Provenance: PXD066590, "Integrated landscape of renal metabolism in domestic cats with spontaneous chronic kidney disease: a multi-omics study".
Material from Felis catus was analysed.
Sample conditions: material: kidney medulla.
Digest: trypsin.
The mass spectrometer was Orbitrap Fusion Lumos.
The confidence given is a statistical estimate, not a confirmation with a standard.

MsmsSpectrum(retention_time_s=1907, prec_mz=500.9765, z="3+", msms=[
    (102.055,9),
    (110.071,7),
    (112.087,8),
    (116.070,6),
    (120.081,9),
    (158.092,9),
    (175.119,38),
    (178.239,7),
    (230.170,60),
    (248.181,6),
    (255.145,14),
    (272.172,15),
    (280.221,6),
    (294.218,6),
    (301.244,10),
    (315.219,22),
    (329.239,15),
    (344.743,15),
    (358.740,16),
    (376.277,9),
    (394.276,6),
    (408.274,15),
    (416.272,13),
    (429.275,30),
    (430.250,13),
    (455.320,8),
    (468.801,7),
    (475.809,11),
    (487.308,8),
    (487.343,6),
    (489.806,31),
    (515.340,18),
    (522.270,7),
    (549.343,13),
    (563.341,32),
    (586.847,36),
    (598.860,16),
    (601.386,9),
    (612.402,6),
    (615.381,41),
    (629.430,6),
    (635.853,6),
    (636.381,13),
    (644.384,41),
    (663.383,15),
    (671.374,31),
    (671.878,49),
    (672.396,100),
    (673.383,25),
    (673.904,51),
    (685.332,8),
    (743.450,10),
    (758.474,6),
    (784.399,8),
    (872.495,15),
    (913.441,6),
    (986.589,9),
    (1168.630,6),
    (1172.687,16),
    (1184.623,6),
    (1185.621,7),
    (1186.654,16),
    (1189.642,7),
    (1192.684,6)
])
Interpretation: (+229.16)-VSVEVEK(+229.16)PR - 99%
Calculated monoisotopic mass: 1499.9077 Da
Intensity explained: 42%
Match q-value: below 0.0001
Protein: Carbohydrate kinase PfkB domain-containing protein (KHK, A0ABI7XFM4)
Location: 213-221
Observed mass: 1499.908 Da
Stretches of unproven order: none
Fragment ions:
mz,ion
175.119,y1 +R
272.172,y2 +P
629.430,y3 +K(+229.16)
315.219,y3++
758.474,y4 +E
429.275,y5++ +V
986.589,y6 +E
1172.687,y8 +SV
586.847,y8++
329.239,b1 +(+229.16)-V
416.272,b2 +S
515.340,b3 +V
644.384,b4 +E
743.450,b5 +V
872.495,b6 +E
615.381,b7++ +K(+229.16)
158.092,y1-NH3
255.145,y2-NH3
612.402,y3-NH3
301.244,a1
487.343,a3
102.055,imm. E
112.087,imm. R-NH3
230.170,intact tag